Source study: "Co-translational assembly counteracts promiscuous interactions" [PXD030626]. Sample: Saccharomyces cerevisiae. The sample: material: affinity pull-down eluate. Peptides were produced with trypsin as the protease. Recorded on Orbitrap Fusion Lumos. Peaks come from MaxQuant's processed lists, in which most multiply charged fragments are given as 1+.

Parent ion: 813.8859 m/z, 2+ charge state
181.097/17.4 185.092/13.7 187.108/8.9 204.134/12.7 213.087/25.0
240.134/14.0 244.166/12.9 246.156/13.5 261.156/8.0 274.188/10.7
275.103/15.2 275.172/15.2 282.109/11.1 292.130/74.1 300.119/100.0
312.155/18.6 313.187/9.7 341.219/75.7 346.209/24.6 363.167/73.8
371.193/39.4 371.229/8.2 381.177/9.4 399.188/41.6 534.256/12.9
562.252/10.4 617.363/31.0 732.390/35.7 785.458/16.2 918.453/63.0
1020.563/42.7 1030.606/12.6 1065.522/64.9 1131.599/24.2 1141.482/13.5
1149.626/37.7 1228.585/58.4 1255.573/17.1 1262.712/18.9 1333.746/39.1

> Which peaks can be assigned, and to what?
* 204.134 = y2 +GK
* 275.172 = y3 +A
* 346.209 = y4 +A
* 617.363 = y7 +GTI
* 732.390 = y8 +N(+0.98)
* 918.453 = y10 +GE
* 1065.522 = y11 +F
* 1228.585 = y12 +Y
* 185.092 = b2 +SP
* 300.119 = b3 +D
* 399.188 = b4 +V
* 562.252 = b5 +Y
* 187.108 = y2-NH3
* 282.109 = b3-H2O
* 381.177 = b4-H2O
* 371.193 = a4
* 534.256 = a5
* 213.087 = int. PD
* 312.155 = int. PDV
* 313.187 = int. IAAG

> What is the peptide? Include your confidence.
SPDVYFGEN(+0.98)GTIAAGK
ID confidence: firm